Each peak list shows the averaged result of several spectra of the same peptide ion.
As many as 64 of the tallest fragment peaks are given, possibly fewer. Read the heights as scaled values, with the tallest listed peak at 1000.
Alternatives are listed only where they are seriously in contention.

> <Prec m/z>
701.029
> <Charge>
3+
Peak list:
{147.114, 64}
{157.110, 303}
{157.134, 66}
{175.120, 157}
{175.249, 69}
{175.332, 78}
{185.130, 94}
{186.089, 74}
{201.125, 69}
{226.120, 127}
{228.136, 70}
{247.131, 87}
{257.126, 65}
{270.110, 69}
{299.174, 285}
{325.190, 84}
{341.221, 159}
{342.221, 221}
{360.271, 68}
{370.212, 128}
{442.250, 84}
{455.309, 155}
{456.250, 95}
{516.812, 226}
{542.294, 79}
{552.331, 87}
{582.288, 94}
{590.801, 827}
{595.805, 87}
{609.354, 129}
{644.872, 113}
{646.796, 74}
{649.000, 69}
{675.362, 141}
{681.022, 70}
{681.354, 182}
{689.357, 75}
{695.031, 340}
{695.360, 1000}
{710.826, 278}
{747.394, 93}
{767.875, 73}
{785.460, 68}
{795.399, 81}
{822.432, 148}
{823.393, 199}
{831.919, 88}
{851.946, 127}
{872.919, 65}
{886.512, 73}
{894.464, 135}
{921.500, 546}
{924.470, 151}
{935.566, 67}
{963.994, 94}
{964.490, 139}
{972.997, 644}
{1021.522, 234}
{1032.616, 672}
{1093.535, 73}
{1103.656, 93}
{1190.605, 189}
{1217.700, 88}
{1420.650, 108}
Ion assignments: y1 +R (175.120); y5 (675.362); y6 +F (822.432); y7 +V (921.500); y10 +PGD (1190.605); y10^2 (595.805); y16^2 (924.470); y17^2 +P (972.997); y17^3 (649.000); b8^2 (456.250); b11^2 +PGD (590.801); b14^2 +VFY (795.399); b15^2 +L (851.946); b17^2 +HS (963.994); y1-18 (157.110); y17-17^2 (964.490); b7-17 (747.394); b8-17 (894.464); b11-17^2 (582.288); prec-18^3 (695.031); prec-17^3 (695.360); internal-PGD (270.110)
First choice: RPPGREAFPGDVFYLHSR
Est. probability: 99%
Modifications: none
Chemical formula: C96H141N29O25
Share of listed intensity explained: 51%
Bond coverage: 9 of 17
Protein: ATP synthase subunit alpha (atpA, P0ABB0)
Residues whose order the peaks leave open: P3-F8, P9-D11, H16-S17

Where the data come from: The sample material stems from Escherichia coli. Fragmentation technique: HCD.